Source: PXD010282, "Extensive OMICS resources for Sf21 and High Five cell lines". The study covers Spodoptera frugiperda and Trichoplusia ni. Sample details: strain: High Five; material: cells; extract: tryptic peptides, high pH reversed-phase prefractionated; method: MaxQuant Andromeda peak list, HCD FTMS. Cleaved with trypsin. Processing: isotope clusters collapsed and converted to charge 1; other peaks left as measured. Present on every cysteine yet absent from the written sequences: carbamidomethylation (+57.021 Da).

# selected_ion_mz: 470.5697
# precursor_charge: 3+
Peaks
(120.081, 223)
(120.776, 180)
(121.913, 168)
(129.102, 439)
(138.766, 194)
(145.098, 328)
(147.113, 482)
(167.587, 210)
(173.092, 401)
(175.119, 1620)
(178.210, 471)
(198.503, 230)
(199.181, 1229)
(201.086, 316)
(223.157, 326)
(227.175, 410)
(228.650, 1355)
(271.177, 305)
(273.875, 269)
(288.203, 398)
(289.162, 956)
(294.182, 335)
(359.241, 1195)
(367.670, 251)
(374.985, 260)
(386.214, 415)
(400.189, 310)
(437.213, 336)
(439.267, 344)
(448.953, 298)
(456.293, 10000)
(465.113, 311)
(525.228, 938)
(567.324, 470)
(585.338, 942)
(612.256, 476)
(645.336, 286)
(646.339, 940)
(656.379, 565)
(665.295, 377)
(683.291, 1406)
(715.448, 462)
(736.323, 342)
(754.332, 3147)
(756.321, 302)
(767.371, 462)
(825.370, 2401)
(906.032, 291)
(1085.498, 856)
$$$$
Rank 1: GGCHISAAAEPALR 99%
Calculated monoisotopic mass: 1408.6881 Da
Explained intensity: 68%
Protein match: Myosin heavy chain 95F isoform X1 (LOC113500466, A0A7E5W9C5)
Organism: Trichoplusia ni
Residues the ladder does not order: G1-I5
Peaks accounted for: AE-CO internal at 173.092 | y1 at 175.119 | AE internal at 201.086 | y4++ at 228.650 | y2-NH3 at 271.177 | y2 at 288.203 | y3 at 359.241 | y4-NH3 at 439.267 | y4 at 456.293 | b5 at 525.228 | y5-H2O at 567.324 | y5 at 585.338 | b6 at 612.256 | y6 at 656.379 | b7 at 683.291 | b8-H2O at 736.323 | b8 at 754.332 | b9 at 825.370